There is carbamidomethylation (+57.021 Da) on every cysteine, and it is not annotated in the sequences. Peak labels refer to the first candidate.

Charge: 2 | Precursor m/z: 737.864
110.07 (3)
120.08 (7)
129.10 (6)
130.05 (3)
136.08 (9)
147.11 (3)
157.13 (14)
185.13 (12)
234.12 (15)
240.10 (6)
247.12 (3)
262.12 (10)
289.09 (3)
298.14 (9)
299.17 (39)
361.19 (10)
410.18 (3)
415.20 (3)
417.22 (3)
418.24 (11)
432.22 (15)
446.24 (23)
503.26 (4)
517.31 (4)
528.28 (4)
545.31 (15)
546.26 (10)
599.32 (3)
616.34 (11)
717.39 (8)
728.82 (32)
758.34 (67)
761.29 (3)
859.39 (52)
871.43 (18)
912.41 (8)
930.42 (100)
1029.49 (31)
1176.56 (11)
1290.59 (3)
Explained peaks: 120.08 (imm(F)), 157.13 (a2), 185.13 (b2), 234.12 (NF-28 internal), 262.12 (NF internal), 299.17 (b3), 361.19 (NFV internal), 417.22 (y3), 418.24 (a4), 432.22 (NFVA internal), 446.24 (b4), 517.31 (a5), 528.28 (b5-17), 545.31 (b5), 546.26 (y4), 599.32 (b6-17), 616.34 (b6), 717.39 (b7), 758.34 (y6), 859.39 (y7), 912.41 (y8-18), 930.42 (y8), 1029.49 (y9), 1176.56 (y10), 1290.59 (y11)
Plausible peptides:
  AINFVATPDEQNR, 99%
Calculated monoisotopic mass: 1473.7212 Da; Bond coverage: 8 of 12; Source protein: Attractin (ATRN, O75882); Stretches of unproven order: A1-I2, P8-D9, Q11-R13

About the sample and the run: The sample originates from Homo sapiens. Sample conditions: material: urine. Ions fragmented via HCD.